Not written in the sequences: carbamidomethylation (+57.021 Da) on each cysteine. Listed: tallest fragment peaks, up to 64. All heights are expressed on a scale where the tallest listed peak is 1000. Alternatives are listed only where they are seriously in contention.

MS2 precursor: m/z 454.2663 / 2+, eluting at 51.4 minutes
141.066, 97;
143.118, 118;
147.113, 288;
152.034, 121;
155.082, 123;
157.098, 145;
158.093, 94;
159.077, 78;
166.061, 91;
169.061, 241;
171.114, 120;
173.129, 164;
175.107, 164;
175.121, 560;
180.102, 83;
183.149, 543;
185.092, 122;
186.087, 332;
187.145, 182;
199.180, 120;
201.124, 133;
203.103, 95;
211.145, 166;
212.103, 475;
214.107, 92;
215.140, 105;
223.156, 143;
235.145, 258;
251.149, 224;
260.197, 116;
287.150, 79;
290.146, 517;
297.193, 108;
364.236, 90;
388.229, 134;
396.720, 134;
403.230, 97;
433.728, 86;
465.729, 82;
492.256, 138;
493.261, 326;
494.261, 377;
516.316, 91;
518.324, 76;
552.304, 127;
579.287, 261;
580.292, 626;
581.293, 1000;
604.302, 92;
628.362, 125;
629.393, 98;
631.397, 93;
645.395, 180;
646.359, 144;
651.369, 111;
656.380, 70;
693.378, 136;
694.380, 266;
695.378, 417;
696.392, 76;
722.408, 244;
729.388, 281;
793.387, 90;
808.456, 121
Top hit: VYQSLAVK (0.90)
Modifications: none
Calculated monoisotopic mass: 906.5175 Da
Error: +0.6 ppm
Matched intensity: 8%
Backbone bonds with an ion: 3 of 7
Order not shown by the fragments: Q3-V7
What each peak is:
141.066, 97 "?";
143.118, 118 "?";
147.113, 288 "y1";
152.034, 121 "?";
155.082, 123 "?";
157.098, 145 "?";
158.093, 94 "?";
159.077, 78 "?";
166.061, 91 "?";
169.061, 241 "?";
171.114, 120 "?";
173.129, 164 "?";
175.107, 164 "?";
175.121, 560 "?";
180.102, 83 "?";
183.149, 543 "?";
185.092, 122 "?";
186.087, 332 "?";
187.145, 182 "?";
199.180, 120 "?";
201.124, 133 "?";
203.103, 95 "?";
211.145, 166 "?";
212.103, 475 "?";
214.107, 92 "?";
215.140, 105 "?";
223.156, 143 "?";
235.145, 258 "a2";
251.149, 224 "?";
260.197, 116 "?";
287.150, 79 "?";
290.146, 517 "?";
297.193, 108 "?";
364.236, 90 "?";
388.229, 134 "?";
396.720, 134 "?";
403.230, 97 "?";
433.728, 86 "?";
465.729, 82 "?";
492.256, 138 "?";
493.261, 326 "?";
494.261, 377 "?";
516.316, 91 "?";
518.324, 76 "?";
552.304, 127 "?";
579.287, 261 "?";
580.292, 626 "?";
581.293, 1000 "?";
604.302, 92 "?";
628.362, 125 "y6-17";
629.393, 98 "?";
631.397, 93 "?";
645.395, 180 "y6";
646.359, 144 "?";
651.369, 111 "?";
656.380, 70 "?";
693.378, 136 "?";
694.380, 266 "?";
695.378, 417 "?";
696.392, 76 "?";
722.408, 244 "?";
729.388, 281 "?";
793.387, 90 "?";
808.456, 121 "y7"

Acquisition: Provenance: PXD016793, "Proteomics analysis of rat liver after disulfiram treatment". The sample derives from Rattus norvegicus. Liver homogenized in sodium deoxycholate buffer, reduced/alkylated (TCEP, chloroacetamide), trypsin digested, SDB-RPS StageTip cleanup; nanoLC C18 120 min gradient, Q Exactive HF-X DDA top20 HCD positive mode; MaxQuant LFQ. Experimental condition: strain: Sprague-Dawley; material: liver; treatment: disulfiram; dose: 100 mg/kg body weight; medium: standard diet; time: 12 weeks. Digestion protease: trypsin. The technique used to fragment the peptides was HCD.